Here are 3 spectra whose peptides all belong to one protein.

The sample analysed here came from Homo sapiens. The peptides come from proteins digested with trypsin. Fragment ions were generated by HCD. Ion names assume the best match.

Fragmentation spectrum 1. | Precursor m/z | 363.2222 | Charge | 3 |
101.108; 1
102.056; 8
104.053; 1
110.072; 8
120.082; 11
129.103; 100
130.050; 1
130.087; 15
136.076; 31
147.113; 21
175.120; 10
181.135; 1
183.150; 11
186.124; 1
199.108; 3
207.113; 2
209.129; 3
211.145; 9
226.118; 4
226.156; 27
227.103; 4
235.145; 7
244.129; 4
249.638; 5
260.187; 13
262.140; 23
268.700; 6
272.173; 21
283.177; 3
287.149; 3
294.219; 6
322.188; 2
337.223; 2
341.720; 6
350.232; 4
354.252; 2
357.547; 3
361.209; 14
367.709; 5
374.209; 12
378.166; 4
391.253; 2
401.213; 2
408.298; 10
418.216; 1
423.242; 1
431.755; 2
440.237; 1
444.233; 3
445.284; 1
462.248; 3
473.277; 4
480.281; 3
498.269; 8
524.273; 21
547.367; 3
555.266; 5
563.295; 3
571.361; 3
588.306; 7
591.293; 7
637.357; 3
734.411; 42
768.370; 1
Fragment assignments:
a1	101.108
y1-H2O	129.103
y1-NH3	130.087
imm Y	136.076
y1	147.113
int(PI-CO)	183.150
b2-NH3	209.129
int(PI)	211.145
b2	226.156
y2-H2O	244.129
y2	262.140
b3-NH3	337.223
b3	354.252
prec-NH3³⁺	357.547
y3	361.209
y6²⁺	367.709
int(PIY)	374.209
int(YVD)	378.166
y7-NH3²⁺	423.242
y7²⁺	431.755
int(PIYV)	473.277
y8²⁺	480.281
y4	524.273
b5-NH3	547.367
int(PIYVD)	588.306
y5	637.357
y6	734.411
Rank 1: KPKPIYVDK
Confidence: 99%

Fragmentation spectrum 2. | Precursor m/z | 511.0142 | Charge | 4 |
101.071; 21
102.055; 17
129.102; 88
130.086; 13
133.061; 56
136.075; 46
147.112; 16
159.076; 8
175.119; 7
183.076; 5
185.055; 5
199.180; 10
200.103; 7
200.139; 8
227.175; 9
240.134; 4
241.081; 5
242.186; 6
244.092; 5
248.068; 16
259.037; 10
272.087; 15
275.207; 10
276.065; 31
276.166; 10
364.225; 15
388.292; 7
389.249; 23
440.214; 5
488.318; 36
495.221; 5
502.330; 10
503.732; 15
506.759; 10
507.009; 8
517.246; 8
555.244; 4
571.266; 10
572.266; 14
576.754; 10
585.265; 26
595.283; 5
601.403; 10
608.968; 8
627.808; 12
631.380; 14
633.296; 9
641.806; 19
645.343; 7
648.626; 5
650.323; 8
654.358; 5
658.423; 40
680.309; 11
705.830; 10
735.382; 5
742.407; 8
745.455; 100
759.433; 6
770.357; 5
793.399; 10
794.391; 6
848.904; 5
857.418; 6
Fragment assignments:
imm Q	101.071
imm E	102.055
y1-H2O	129.102
y1-NH3	130.086
imm Y	136.075
y1	147.112
b2	200.139
y2	275.207
y3	388.292
b4-NH3	440.214
b8-NH3²⁺	495.221
y4	502.330
b8²⁺	503.732
prec-NH3⁴⁺	506.759
prec-NH3⁴⁺+i	507.009
b5-NH3	555.244
b5	572.266
b9-NH3²⁺	576.754
b9²⁺	585.265
y5	631.380
b10-NH3²⁺	633.296
b10²⁺	641.806
y10-NH3²⁺	645.343
b11²⁺	705.830
y11²⁺	735.382
y6-NH3	742.407
y6	759.433
b12²⁺	770.357
y13-NH3²⁺	848.904
y13²⁺	857.418
Rank 1: KAQEDYDRYIQENLKK
Confidence: 99%

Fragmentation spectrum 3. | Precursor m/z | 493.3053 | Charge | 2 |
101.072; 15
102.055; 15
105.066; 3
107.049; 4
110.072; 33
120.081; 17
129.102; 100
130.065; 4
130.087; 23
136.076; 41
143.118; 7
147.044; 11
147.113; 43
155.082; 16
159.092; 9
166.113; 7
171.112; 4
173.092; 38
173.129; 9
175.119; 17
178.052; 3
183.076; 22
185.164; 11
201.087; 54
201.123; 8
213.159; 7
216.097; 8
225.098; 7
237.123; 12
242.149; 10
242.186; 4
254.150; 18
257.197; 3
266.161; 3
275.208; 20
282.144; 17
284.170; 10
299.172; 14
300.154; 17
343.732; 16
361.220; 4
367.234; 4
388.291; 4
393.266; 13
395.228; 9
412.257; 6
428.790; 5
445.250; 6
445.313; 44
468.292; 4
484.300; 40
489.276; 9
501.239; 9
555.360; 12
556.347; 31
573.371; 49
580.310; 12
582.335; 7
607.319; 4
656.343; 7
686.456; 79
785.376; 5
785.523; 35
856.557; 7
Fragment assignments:
imm Q	101.072
a1	102.055
y1-H2O	129.102
y1-NH3	130.087
int(AV-CO)	143.118
y1	147.113
int(AV)	171.112
a2	173.092
b2-H2O	183.076
int(VL-CO)	185.164
b2	201.087
int(VL)	213.159
int(LQ)	242.149
int(LK)	242.186
y2-H2O	257.197
y2	275.208
b3-H2O	282.144
int(LQG)	299.172
b3	300.154
y6²⁺	343.732
y3	388.291
y7²⁺	393.266
b4-H2O	395.228
int(AVLQ)	412.257
y4	445.313
prec-H2O²⁺	484.300
y5-NH3	556.347
y5	573.371
b6-H2O	580.310
y6	686.456
y7	785.523
y8	856.557
Rank 1: EAVLQGLKK
Confidence: 99%

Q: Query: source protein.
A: Enkurin (ENKUR, Q8TC29).

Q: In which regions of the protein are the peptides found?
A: KPKPIYVDK (120-128), KAQEDYDRYIQENLKK (167-182), EAVLQGLKK (194-202).

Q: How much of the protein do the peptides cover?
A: The coverage comes to 34 of 256 residues, or 13%.